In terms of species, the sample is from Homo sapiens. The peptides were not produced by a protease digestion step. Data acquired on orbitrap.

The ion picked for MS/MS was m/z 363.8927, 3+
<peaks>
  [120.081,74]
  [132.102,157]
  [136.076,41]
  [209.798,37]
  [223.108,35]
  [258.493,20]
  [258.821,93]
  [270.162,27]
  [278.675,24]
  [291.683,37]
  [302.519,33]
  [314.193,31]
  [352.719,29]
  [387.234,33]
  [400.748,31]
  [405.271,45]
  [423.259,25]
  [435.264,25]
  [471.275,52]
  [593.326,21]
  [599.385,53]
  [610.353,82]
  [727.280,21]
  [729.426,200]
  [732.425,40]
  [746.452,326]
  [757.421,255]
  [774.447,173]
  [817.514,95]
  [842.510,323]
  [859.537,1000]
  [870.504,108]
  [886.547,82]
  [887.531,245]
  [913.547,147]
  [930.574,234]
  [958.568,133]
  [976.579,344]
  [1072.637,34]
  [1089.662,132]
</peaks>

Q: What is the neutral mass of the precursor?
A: The expression (m/z − 1.00728) × 3 evaluates to 1088.656 Da.

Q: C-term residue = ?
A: It is leucine or isoleucine (L/I).

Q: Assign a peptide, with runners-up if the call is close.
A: RRSRAFLAL
Certainty: 99%

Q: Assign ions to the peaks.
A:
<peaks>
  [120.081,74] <imm. F>
  [132.102,157] <y1>
  [136.076,41] <?>
  [209.798,37] <?>
  [223.108,35] <?>
  [258.493,20] <?>
  [258.821,93] <?>
  [270.162,27] <b4-17^2>
  [278.675,24] <b4^2>
  [291.683,37] <?>
  [302.519,33] <?>
  [314.193,31] <b5^2>
  [352.719,29] <?>
  [387.234,33] <?>
  [400.748,31] <?>
  [405.271,45] <?>
  [423.259,25] <?>
  [435.264,25] <b7-18^2>
  [471.275,52] <b8-17^2>
  [593.326,21] <?>
  [599.385,53] <?>
  [610.353,82] <b5-17>
  [727.280,21] <?>
  [729.426,200] <?>
  [732.425,40] <?>
  [746.452,326] <a6>
  [757.421,255] <b6-17>
  [774.447,173] <b6>
  [817.514,95] <?>
  [842.510,323] <?>
  [859.537,1000] <a7>
  [870.504,108] <b7-17>
  [886.547,82] <?>
  [887.531,245] <b7>
  [913.547,147] <?>
  [930.574,234] <a8>
  [958.568,133] <b8>
  [976.579,344] <?>
  [1072.637,34] <?>
  [1089.662,132] <prec>
</peaks>

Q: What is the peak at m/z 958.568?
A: Identity of m/z 958.568: b8 - the first 8 residues (RRSRAFLA), charge 1+.